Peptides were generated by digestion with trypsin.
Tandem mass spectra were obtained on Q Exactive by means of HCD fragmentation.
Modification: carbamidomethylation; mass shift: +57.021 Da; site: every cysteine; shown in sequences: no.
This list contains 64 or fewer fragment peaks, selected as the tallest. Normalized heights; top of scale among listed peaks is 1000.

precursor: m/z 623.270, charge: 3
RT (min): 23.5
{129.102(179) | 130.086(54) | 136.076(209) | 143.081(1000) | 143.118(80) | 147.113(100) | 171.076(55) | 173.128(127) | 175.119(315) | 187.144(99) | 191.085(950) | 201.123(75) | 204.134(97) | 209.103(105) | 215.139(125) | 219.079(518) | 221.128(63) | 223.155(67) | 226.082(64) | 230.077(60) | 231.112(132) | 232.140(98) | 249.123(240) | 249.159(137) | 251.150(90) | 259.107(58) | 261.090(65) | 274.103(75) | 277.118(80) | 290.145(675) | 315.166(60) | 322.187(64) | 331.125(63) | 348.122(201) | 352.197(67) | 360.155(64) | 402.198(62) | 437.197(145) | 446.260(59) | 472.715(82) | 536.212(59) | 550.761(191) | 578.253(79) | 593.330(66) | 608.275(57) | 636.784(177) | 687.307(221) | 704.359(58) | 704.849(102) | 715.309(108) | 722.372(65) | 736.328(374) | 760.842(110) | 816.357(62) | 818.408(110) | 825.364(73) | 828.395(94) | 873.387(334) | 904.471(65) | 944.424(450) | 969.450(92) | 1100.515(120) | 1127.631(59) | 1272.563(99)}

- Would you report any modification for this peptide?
  No, there is none to report.

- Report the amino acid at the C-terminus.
  Arginine, symbol R.

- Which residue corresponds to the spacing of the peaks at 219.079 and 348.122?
  The separation is 129.043, consistent with glutamate (E) at residue mass 129.043.

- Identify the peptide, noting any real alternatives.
  SMEFTGDGVAHLSMDDR
Match probability: 99%

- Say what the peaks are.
  m/z 175.119: y1
m/z 290.145: y2
m/z 536.212: y4
m/z 736.328: y6
m/z 873.387: y7
m/z 437.197: y7^2
m/z 944.424: y8
m/z 472.715: y8^2
m/z 1100.515: y10
m/z 550.761: y10^2
m/z 608.275: y11^2
m/z 1272.563: y12
m/z 636.784: y12^2
m/z 687.307: y13^2
m/z 760.842: y14^2
m/z 825.364: y15^2
m/z 219.079: b2
m/z 348.122: b3
m/z 360.155: y6-NH3^2
m/z 816.357: y15-H2O^2
m/z 191.085: a2
m/z 173.128: internal LS-CO
m/z 201.123: internal LS
m/z 209.103: internal AH
m/z 221.128: internal FT-CO
m/z 223.155: internal HL-CO
m/z 230.077: internal GDG
m/z 231.112: internal FT-H2O
m/z 249.123: internal FT
m/z 251.150: internal HL
m/z 259.107: internal EF-H2O
m/z 261.090: internal ME
m/z 274.103: internal TGD
m/z 277.118: internal EF
m/z 322.187: internal AHL
m/z 331.125: internal TGDG

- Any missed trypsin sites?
  Count: 0.

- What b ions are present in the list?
  b2 and b3.